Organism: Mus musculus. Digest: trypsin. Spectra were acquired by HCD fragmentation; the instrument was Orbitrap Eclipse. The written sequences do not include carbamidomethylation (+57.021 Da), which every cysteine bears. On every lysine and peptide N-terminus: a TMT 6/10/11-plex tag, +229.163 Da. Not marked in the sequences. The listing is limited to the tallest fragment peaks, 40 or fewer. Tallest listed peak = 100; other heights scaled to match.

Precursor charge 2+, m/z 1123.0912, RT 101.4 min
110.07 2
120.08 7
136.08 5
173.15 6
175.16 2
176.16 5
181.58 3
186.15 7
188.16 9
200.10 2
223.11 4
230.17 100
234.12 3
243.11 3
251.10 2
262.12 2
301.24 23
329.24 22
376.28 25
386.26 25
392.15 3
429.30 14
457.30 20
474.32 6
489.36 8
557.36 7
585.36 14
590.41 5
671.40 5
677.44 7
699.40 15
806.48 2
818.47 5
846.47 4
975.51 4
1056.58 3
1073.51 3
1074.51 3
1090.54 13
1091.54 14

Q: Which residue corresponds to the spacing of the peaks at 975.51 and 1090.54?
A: For a gap of 115.03, the match is aspartate (D), with residue mass 115.03.

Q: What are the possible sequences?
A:
* VGAQNFEDVSYESTLK | 0.99

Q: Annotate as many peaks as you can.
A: 376.28 [y1], 489.36 [y2], 590.41 [y3], 677.44 [y4], 806.48 [y5], 1056.58 [y7], 329.24 [b1], 386.26 [b2], 457.30 [b3], 585.36 [b4], 699.40 [b5], 846.47 [b6], 975.51 [b7], 1090.54 [b8], 1073.51 [b8-NH3], 301.24 [a1], 429.30 [a3], 557.36 [a4], 671.40 [a5], 818.47 [a6], 200.10 [int. AQ], 223.11 [int. SY-CO], 234.12 [int. NF-CO], 243.11 [int. QN], 251.10 [int. SY], 262.12 [int. NF], 392.15 [int. FED], 120.08 [Imm-F], 136.08 [Imm-Y], 230.17 [intact tag], 1074.51 [b8-NH3 13C], 1091.54 [b8 13C]